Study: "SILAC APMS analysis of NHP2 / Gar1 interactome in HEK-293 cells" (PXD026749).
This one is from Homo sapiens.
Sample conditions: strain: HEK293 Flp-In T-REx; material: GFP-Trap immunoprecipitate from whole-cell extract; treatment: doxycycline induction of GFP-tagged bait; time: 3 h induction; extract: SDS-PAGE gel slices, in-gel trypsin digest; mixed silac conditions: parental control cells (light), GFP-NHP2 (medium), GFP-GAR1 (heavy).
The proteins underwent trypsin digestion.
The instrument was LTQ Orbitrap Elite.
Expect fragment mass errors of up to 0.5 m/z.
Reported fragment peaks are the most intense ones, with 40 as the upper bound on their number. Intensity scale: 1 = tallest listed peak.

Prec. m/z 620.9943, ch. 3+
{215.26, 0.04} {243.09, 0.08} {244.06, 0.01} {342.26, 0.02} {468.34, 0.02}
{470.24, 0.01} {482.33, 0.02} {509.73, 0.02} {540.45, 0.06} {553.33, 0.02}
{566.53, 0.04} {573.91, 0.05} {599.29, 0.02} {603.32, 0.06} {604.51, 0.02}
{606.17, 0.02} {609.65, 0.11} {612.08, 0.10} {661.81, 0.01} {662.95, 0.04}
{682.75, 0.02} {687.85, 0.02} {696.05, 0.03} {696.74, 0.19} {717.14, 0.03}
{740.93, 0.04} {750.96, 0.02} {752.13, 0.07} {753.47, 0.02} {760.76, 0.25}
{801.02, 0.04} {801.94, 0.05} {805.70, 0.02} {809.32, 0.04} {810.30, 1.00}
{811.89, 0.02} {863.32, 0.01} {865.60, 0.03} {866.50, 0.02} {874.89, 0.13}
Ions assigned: 215.26 = a2, 243.09 = b2, 540.45 = y14^3, 566.53 = y10^2, 599.29 = b5-H2O, 696.74 = y12^2, 760.76 = y13^2, 801.02 = y14-H2O^2, 810.30 = y14^2, 865.60 = y15-H2O^2, 874.89 = y15^2
Assignment: LEVQFIITGTNHHSEK[Label:13C(6)15N(2)] - fairly confident, 90%
Molecular formula: C76[13C]6H129N21[15N]2O26
Theoretical neutral mass: 1859.9621 Da
Error: -0.6 ppm
Explained intensity: 67%
Cleavages seen: 5 of 15
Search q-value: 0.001
Protein match: Protein arginine N-methyltransferase 5 (PRMT5, O14744)
Protein positions: 260-275
Taxon: Homo sapiens